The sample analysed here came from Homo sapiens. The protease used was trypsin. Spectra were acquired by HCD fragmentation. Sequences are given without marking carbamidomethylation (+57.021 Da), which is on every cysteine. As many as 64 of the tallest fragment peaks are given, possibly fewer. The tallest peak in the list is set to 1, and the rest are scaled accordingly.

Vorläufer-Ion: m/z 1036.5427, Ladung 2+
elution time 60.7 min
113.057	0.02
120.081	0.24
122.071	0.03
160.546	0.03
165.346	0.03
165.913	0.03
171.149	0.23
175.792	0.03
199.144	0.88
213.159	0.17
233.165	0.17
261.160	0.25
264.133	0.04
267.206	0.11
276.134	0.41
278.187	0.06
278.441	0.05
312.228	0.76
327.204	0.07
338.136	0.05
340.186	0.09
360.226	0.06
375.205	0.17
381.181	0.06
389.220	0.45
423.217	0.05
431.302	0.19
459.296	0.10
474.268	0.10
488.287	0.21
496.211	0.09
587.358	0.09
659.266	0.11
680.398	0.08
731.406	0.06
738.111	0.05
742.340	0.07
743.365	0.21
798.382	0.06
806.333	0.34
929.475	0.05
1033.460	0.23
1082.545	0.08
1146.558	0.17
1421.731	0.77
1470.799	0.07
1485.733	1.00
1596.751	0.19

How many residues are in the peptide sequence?
Residue count: 17.

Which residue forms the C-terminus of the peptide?
Lysine [K].

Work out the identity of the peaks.
y3 +SM(+15.99)K (381.181), y4 +D (496.211), y5 +Y (659.266), y6 +F (806.333), y8 +NI (1033.460), y9 +L (1146.558), y12 +PEL (1485.733), y12^2+ (743.365), b2 +VV (199.144), b3 +I (312.228), b4 +F (459.296), b5 +Q (587.358), y6-CH4SO (742.340), y9-CH4SO (1082.545), y12-CH4SO (1421.731), y13-NH3 (1596.751), y13-H2O^2+ (798.382), a2 (171.149), a4 (431.302), internal-VI (213.159), internal-IF-CO (233.165), internal-IF (261.160), internal-FQ (276.134), internal-PEL (340.186), internal-VIF (360.226), internal-NIF (375.205), internal-IFQ (389.220), internal-VIFQ (488.287), internal-PELLNI (680.398), F immonium (120.081)

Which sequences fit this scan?
VVIFQPELLNIFYDSM(+15.99)K
Certainty: 0.99

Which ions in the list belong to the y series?
y3, y4, y5, y6, y8, y9 and y12.

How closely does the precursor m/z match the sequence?
The calculated m/z is 1036.5423, so the error is +0.4 ppm.

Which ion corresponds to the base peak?
Assignment for m/z 1485.733: y12, i.e. the last 12 residues (PELLNIFYDSMK), charge 1+.